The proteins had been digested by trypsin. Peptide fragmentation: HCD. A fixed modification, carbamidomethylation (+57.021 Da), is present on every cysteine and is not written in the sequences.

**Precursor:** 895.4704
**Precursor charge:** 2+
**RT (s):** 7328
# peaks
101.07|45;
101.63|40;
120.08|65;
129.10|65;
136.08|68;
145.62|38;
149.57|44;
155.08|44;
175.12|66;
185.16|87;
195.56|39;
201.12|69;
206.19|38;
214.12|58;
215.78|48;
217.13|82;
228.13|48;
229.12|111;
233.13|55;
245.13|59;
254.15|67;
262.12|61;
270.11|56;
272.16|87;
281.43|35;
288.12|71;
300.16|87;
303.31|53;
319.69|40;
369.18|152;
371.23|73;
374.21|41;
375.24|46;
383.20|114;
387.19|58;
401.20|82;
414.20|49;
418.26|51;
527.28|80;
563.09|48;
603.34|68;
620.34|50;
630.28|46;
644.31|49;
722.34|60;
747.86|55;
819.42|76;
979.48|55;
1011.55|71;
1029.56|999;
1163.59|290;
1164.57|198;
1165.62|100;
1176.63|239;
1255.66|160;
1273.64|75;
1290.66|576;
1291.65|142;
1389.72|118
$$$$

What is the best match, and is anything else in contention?
IDATVNFPITDLDLSR
How sure: secure, 99%
Other possibilities: none close

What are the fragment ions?
imm(F) = 120.08; y1 = 175.12; a2 = 201.12; VN internal = 214.12; b2 = 229.12; y2-NH3 = 245.13; NF internal = 262.12; DAT-H2O internal = 270.11; a3 = 272.16; DAT internal = 288.12; b3 = 300.16; y3 = 375.24; b4-H2O = 383.20; b4 = 401.20; y5 = 603.34; y7 = 819.42; y9-H2O = 1011.55; y9 = 1029.56; y10 = 1176.63; y11-NH3 = 1273.64; y11 = 1290.66; y12 = 1389.72

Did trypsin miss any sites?
There are none.

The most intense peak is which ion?
It is y9 at m/z 1029.56: the last 9 residues (PITDLDLSR), charge 1+.